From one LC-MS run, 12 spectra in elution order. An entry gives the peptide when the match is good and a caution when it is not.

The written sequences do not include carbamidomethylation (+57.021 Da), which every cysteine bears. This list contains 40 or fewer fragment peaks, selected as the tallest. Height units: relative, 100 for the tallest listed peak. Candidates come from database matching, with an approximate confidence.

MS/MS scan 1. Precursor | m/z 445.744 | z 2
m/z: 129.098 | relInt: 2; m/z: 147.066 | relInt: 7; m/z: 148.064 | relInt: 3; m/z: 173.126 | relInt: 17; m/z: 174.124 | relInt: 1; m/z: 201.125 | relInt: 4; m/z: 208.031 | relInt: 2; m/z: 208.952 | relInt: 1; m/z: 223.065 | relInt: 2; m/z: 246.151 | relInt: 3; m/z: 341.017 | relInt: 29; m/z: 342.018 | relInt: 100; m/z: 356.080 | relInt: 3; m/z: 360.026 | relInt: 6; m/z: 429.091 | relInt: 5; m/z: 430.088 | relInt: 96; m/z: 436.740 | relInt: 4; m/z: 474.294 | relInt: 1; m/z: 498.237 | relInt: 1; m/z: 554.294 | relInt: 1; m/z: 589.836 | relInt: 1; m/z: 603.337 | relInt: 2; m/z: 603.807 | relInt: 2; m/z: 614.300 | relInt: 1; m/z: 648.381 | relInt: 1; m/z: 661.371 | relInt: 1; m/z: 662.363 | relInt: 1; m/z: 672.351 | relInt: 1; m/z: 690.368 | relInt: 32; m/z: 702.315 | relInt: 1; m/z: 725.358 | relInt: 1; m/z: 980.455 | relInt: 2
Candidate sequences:
#1 SISEVLDK [leaning]
Peak identities:
474.294 y4
603.337 y5
690.368 y6
201.125 b2
672.351 y6-H2O
173.126 a2
436.740 p-H2O++

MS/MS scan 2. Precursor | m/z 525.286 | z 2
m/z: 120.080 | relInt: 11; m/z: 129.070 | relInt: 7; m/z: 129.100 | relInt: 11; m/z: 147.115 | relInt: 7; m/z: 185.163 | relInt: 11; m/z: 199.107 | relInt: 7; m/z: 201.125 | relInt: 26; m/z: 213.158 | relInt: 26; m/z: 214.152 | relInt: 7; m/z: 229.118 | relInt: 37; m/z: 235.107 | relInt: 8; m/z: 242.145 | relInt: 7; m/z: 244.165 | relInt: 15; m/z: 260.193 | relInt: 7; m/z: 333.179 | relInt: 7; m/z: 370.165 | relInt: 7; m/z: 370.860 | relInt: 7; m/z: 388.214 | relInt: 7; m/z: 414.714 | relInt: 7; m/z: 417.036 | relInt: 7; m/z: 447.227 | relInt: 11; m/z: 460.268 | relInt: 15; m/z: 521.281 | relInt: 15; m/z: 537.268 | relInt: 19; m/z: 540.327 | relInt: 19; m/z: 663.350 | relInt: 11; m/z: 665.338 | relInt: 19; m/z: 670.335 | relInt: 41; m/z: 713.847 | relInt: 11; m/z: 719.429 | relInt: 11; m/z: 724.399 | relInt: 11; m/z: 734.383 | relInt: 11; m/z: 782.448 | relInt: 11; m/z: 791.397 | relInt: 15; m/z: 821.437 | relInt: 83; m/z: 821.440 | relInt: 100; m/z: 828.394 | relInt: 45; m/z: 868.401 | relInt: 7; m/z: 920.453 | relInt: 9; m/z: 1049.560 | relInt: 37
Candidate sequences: unassigned

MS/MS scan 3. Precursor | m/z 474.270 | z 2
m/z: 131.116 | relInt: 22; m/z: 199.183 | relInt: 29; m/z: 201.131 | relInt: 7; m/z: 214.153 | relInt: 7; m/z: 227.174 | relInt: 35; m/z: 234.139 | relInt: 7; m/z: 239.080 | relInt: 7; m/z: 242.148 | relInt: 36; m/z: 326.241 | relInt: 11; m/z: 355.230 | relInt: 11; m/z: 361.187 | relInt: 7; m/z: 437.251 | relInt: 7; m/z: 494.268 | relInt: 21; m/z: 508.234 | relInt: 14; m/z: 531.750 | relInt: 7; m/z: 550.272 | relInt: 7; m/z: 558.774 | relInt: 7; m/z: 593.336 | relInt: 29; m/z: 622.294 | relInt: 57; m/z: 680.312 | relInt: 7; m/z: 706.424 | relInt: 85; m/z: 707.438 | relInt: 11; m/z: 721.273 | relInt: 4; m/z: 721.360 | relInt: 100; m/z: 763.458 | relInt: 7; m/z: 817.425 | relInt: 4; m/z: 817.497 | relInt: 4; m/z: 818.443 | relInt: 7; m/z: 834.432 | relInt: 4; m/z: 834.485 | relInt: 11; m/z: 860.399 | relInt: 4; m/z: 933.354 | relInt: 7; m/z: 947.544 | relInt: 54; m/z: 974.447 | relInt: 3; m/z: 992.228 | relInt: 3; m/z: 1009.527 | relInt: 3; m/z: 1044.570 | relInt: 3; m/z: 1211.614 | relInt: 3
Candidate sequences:
#1 LLVNGFER [doubtful]
Peak identities:
622.294 y5
721.360 y6
361.187 y6++
834.432 y7
227.174 b2
326.241 b3
817.425 y7-NH3
199.183 a2

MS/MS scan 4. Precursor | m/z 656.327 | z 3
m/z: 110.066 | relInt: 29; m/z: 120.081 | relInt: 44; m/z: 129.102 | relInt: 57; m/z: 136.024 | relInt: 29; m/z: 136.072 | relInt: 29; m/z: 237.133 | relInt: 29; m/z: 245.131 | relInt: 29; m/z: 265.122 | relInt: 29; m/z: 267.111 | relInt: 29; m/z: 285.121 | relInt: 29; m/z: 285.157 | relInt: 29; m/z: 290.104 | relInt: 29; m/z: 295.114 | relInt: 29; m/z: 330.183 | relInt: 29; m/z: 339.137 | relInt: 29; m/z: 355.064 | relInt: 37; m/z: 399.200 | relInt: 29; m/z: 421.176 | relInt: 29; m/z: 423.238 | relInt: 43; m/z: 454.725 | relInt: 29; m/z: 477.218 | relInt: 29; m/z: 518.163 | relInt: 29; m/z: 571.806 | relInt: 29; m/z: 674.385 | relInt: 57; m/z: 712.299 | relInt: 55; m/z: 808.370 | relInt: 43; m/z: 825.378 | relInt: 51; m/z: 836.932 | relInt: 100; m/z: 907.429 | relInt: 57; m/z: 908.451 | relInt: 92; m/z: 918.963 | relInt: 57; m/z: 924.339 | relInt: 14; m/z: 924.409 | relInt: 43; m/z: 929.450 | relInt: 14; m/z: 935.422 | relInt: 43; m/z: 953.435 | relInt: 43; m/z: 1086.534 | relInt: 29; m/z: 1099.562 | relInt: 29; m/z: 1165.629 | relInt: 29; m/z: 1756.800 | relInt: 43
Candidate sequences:
#1 MYAADLHGTAVYTQGLQK [tentative]
Peak identities:
674.385 y6
1165.629 y11
836.932 y16++
295.114 b2
129.102 y1-H2O
267.111 a2

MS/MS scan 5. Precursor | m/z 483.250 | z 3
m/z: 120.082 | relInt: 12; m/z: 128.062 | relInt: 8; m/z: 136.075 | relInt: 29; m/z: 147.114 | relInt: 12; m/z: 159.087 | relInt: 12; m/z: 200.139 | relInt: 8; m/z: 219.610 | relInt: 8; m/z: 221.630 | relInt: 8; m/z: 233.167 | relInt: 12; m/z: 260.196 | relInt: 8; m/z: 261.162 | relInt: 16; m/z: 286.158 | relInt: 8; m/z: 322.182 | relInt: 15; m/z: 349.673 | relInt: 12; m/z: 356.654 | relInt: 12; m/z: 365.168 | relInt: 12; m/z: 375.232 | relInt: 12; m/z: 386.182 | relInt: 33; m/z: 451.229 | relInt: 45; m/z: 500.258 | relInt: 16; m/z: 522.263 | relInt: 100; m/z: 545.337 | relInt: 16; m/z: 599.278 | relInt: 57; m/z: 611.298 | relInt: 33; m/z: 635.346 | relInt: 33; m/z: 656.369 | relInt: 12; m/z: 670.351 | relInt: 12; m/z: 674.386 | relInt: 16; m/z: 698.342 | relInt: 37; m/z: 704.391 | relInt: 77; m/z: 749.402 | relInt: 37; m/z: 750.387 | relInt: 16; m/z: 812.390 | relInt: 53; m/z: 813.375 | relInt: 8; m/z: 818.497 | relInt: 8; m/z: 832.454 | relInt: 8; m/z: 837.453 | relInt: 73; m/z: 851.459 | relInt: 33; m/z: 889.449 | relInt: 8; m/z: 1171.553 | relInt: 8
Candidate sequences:
#1 DRTPEVNLAEFR via the M+1 peak [fairly confident]
Peak identities:
322.182 y2
451.229 y3
522.263 y4
635.346 y5
749.402 y6
599.278 b5
698.342 b6
349.673 b6++
812.390 b7
670.351 a6
120.082 F immonium

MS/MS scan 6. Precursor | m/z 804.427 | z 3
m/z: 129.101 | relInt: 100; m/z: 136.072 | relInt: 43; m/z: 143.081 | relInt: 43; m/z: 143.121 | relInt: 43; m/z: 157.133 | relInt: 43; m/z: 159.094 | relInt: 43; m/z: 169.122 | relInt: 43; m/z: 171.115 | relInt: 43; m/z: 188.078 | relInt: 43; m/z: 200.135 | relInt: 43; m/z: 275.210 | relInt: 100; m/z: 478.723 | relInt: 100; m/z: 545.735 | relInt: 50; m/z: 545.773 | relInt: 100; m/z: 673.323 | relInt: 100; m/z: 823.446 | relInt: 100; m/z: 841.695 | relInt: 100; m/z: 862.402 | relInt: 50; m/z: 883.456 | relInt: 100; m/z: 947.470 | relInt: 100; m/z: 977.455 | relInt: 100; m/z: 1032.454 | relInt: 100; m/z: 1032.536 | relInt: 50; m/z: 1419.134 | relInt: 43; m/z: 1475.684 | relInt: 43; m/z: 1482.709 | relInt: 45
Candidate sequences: unidentified

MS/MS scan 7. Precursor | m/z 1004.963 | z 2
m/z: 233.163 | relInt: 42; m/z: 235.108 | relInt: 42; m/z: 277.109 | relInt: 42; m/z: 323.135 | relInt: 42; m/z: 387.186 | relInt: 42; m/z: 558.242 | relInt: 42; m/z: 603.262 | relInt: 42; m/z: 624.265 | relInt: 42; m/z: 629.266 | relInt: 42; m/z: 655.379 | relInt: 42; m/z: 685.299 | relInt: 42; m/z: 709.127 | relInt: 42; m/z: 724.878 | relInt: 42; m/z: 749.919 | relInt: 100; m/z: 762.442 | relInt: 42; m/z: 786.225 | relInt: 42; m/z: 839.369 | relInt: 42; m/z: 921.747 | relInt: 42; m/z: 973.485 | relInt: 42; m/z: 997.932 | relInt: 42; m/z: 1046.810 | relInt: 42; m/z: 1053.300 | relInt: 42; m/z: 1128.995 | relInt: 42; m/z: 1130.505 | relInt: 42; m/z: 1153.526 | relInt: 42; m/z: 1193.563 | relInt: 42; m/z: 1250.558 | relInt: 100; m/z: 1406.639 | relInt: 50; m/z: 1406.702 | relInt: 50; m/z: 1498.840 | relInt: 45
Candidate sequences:
#1 DSETGLGVGWPAEETDFAK [tentative]
Peak identities:
839.369 y7
1193.563 y10
1250.558 y11
1406.639 y13
603.262 b6

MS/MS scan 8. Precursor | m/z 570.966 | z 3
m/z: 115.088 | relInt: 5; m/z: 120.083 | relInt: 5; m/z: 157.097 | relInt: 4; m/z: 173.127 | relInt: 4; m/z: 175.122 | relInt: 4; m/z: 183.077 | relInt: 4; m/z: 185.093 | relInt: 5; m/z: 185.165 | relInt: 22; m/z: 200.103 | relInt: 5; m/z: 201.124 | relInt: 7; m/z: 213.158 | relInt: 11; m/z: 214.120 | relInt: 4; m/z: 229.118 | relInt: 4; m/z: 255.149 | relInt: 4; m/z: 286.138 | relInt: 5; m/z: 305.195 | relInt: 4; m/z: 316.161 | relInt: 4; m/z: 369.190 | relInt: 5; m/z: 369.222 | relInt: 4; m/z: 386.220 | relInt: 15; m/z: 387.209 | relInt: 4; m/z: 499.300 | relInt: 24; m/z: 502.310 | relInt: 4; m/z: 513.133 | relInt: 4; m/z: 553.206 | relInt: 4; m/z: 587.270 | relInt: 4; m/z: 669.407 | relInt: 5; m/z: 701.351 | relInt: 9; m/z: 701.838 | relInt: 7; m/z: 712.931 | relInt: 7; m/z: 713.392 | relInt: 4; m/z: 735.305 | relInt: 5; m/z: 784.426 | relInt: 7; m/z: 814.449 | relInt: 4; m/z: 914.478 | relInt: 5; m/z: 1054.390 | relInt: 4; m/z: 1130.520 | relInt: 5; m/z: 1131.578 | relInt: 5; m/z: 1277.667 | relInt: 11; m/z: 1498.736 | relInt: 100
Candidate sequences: no reliable match

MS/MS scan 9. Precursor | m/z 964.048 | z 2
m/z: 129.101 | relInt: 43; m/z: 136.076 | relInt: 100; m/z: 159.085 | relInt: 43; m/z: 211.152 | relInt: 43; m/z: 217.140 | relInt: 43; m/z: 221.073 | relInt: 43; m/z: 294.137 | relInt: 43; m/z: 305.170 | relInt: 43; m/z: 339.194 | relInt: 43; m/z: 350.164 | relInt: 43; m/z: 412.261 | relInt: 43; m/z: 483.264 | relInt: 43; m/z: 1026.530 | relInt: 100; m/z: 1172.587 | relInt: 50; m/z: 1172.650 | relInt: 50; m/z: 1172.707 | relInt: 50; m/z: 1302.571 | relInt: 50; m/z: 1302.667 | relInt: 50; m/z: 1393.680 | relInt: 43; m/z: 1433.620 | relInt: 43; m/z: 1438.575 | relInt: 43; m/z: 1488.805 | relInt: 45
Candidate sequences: unassigned

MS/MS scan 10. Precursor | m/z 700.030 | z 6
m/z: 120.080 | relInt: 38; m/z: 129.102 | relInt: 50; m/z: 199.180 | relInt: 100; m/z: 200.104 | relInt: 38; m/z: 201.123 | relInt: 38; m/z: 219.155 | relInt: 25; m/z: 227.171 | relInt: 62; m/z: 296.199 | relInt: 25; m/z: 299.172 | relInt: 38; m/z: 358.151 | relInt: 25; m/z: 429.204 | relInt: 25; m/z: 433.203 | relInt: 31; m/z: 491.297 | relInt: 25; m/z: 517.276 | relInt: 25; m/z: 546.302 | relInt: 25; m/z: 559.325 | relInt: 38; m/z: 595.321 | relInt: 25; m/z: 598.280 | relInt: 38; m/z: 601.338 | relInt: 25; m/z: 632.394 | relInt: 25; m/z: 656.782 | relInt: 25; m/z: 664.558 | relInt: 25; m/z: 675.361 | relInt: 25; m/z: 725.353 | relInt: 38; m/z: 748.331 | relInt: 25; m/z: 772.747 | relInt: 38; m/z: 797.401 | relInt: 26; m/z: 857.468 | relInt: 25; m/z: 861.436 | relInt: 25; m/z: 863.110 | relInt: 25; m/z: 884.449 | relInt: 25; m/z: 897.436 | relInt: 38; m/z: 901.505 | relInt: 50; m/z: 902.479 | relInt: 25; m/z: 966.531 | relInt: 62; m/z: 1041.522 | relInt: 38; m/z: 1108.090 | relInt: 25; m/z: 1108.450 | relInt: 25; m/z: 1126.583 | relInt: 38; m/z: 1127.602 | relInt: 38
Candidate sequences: no reliable match

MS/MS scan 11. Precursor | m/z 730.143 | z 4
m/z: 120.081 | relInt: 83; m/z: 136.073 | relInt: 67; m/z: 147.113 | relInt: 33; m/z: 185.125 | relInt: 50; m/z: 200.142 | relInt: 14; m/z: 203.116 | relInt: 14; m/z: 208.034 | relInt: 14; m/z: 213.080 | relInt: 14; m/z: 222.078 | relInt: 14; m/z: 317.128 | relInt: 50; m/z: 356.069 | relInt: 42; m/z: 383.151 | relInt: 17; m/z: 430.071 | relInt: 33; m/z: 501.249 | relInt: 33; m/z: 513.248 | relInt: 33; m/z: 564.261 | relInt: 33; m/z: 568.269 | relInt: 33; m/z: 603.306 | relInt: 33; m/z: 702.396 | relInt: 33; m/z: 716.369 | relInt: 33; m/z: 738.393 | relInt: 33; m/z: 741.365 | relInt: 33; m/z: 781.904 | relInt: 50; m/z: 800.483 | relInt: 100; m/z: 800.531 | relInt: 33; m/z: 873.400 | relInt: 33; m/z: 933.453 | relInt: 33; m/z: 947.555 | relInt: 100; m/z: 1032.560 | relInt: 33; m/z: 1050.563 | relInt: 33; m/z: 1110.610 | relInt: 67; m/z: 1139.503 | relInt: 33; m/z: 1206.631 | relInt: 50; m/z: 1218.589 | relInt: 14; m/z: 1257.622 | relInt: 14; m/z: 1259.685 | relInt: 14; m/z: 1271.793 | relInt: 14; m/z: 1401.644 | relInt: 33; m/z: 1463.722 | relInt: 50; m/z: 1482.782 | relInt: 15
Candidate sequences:
#1 MNATLAITAVEHGATVLNYFDVVQLVK [tentative]
Peak identities:
147.113 y1
800.483 y7
947.555 y8
1110.610 y9
317.128 b3
741.365 b15++
1206.631 y10-H2O
513.248 b5-H2O
1463.722 b15-H2O
781.904 b16-H2O++
120.081 F immonium
136.073 Y immonium

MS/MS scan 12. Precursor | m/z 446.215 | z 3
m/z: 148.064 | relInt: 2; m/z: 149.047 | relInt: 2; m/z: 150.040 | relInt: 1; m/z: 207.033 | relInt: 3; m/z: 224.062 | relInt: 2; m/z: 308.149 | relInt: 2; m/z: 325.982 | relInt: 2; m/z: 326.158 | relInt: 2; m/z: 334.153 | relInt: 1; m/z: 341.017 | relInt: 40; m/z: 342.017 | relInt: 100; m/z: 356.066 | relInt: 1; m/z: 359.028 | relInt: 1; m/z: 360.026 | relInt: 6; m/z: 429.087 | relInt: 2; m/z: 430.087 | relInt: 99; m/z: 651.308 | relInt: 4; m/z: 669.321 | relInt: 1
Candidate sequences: no peptide assigned

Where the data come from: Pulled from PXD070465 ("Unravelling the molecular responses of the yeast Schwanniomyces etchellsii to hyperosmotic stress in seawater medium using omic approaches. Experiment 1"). Schwanniomyces etchellsii was grown in freshwater-based (YPD) or seawater-based (SW-YPD) medium and sampled at different growth stages. Proteomes were compared to find molecular features behind its halotolerance. Conditions of this sample: organism: Schwanniomyces etchellsii; strain: CECT 11406; material: yeast cells. Digestion was done with trypsin. The instrument used was TripleTOF 6600+.